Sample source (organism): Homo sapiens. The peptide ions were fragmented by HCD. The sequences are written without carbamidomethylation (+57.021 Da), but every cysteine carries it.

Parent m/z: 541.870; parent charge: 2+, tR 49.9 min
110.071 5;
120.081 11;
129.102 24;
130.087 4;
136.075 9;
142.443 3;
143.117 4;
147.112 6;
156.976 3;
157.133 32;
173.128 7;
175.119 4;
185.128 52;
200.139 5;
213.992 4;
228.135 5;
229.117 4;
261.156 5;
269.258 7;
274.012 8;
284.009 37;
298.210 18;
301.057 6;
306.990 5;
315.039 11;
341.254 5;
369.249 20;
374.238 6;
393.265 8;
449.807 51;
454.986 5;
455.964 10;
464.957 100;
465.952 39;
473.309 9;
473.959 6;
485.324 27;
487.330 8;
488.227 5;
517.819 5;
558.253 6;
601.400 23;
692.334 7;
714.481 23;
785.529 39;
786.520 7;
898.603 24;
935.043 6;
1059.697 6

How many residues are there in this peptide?
Its length is 10 residues.

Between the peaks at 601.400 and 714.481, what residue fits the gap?
The step is 113.081; leucine or isoleucine (L/I) has residue mass 113.084 and matches it.

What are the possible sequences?
LALAIKVLNK (0.99)

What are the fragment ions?
129.102 [y1-H2O], 130.087 [y1-NH3], 147.112 [y1], 157.133 [a2], 185.128 [b2], 200.139 [internal-LN-CO], 228.135 [internal-LN], 261.156 [y2], 298.210 [b3], 341.254 [a4], 369.249 [b4], 374.238 [y3], 393.265 [y7^2+], 449.807 [y8^2+], 473.309 [y4], 485.324 [y9^2+], 601.400 [y5], 714.481 [y6], 785.529 [y7], 898.603 [y8]

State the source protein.
Proteasome subunit alpha type-4 (PSMA4, P25789), residues 190 to 199.

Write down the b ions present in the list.
b2, b3 and b4.